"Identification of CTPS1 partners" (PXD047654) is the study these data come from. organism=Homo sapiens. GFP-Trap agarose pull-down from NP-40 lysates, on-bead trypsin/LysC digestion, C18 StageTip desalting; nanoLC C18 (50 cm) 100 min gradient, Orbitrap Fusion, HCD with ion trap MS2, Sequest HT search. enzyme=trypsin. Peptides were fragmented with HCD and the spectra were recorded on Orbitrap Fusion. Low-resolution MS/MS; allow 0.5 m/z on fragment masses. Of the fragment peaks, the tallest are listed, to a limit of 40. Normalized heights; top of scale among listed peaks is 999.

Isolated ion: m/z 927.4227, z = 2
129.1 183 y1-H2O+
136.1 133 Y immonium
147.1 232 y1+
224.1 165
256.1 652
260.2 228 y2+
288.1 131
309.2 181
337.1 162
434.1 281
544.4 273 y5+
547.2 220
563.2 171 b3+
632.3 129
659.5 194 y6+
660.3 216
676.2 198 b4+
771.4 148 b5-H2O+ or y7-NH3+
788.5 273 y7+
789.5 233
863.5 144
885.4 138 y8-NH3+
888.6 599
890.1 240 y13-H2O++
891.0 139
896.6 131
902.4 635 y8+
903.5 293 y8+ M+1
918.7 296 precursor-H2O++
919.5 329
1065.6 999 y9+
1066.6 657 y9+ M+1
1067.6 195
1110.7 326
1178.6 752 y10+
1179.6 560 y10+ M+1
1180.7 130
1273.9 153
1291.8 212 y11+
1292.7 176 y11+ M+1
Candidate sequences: {"GPC[Glutathione]IIYNEDNGIIK": "85%"}
Formula: C78H124N20O28S2
Calculated mass: 1852.8335 Da
Precursor mass error: -1.4 ppm
Explained intensity: 61%
Bonds covered: 9 of 13
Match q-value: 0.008
Organism: Homo sapiens
Measured neutral mass: 1852.831 Da